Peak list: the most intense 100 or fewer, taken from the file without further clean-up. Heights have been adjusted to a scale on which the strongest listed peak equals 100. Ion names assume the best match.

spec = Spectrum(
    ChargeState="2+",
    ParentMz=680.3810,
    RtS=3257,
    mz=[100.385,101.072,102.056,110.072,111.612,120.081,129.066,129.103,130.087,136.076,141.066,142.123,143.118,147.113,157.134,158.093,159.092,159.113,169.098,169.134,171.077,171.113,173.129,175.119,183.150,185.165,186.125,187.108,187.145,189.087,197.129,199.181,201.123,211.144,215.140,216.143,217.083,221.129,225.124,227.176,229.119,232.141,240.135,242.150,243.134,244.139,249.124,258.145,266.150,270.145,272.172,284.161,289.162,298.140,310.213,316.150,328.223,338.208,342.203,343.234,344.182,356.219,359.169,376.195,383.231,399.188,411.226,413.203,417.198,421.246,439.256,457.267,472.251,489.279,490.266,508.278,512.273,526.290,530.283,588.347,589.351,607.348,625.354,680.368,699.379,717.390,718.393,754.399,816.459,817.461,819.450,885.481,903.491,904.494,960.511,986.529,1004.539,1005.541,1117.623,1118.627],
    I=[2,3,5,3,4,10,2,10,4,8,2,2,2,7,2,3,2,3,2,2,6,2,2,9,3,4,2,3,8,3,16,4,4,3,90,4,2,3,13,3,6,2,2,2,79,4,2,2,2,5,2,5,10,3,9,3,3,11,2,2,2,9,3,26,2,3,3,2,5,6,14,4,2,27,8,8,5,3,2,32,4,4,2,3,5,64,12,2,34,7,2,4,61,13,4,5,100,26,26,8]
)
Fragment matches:
- y1, 175.12
- y2, 232.14
- y3, 289.16
- y4, 376.20
- y5, 489.28
- y6, 588.35
- y7, 717.39
- y8, 816.46
- y9, 903.49
- y10, 1004.54
- y11, 1117.62
- b2, 243.13
- b3, 356.22
- b4, 457.27
- y1-NH3, 158.09
- y4-NH3, 359.17
- y5-NH3, 472.25
- y7-H2O, 699.38
- y9-H2O, 885.48
- y10-H2O, 986.53
- y12-NH3^2, 607.35
- b2-H2O, 225.12
- b3-H2O, 338.21
- b4-H2O, 439.26
- b5-H2O, 526.29
- b6-H2O, 625.35
- b7-H2O, 754.40
- a1, 102.06
- a2, 215.14
- a3, 328.22
- int SV-CO, 159.11
- int SV-H2O, 169.10
- int TS-H2O, 171.08
- int LS-CO, 173.13
- int SV, 187.11
- int TS, 189.09
- int LI-CO, 199.18
- int LS, 201.12
- int LI, 227.18
- int VE, 229.12
- int LSG-H2O, 240.14
- int LSG, 258.15
- int SVE-H2O, 298.14
- int SVE, 316.15
- int EVL, 342.20
- int TSVE, 417.20
- a2+i, 216.14
- b2+i, 244.14
- y6+i, 589.35
- y7+i, 718.39
- y8+i, 817.46
- y9+i, 904.49
- y10+i, 1005.54
- y11+i, 1118.63
Match: ELITSVEVLSGGR (near certain)
Error: +5.1 ppm; Share of listed intensity explained: 81%; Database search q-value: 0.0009; Residues whose order the peaks leave open: E1-L2

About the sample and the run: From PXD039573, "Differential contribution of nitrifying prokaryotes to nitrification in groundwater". Conditions of this sample: material: groundwater filter biomass (0.2 µm); setting: karstic carbonate rock aquifer groundwater; extract: phenol-chloroform protein extract, in-gel tryptic digest. Digestion was done with trypsin. Spectra were recorded on Q Exactive HF using HCD fragmentation.